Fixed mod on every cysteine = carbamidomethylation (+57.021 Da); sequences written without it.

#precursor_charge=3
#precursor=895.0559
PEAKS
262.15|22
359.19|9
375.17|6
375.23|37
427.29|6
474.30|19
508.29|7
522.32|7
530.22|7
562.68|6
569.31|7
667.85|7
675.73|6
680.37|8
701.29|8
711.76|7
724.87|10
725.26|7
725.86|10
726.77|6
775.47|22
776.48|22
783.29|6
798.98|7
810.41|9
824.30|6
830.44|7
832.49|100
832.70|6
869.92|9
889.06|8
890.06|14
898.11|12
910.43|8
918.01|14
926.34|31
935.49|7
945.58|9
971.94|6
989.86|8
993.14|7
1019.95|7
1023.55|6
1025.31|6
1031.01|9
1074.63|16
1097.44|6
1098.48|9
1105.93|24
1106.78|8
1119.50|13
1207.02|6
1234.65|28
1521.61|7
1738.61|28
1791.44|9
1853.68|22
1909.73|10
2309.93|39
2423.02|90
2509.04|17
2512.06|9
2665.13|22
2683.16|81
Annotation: y2 +SR 262.15, y3 +L 375.23, y4 +V 474.30, y6 +SK[hydroxyisobutyryl] 775.47, y7 +G 832.49, y8 +I 945.58, y9 +E 1074.63, y10 +C 1234.65, y12 2+ +DV 724.87, b9 1025.31, b15 1738.61, b22 2509.04, y16-H2O 2+ 935.49, p-H2O 3+ 889.06, p 2683.16, int K[hydroxyisobutyryl]VL 427.29
Peptide: STDCCGDNDPIDVCEIGSK[hydroxyisobutyryl]VLSR (prob. 90%)
PTMs: hydroxyisobutyrylation on K19; Chemical formula: C106H175N31O44S3; Error: -4.2 ppm; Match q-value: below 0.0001; Protein's organism: Mus musculus; Precursor neutral mass: 2682.146 Da; Order taken from the database: S1-D9, P10-I11, D12-V13, S18-K19

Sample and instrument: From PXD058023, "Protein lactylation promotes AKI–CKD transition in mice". The sample was prepared from Mus musculus. The sample: material: kidney. Proteins were subjected to digestion with trypsin. Spectra from timsTOF Pro. Processing: isotope clusters collapsed and converted to charge 1; other peaks left as measured.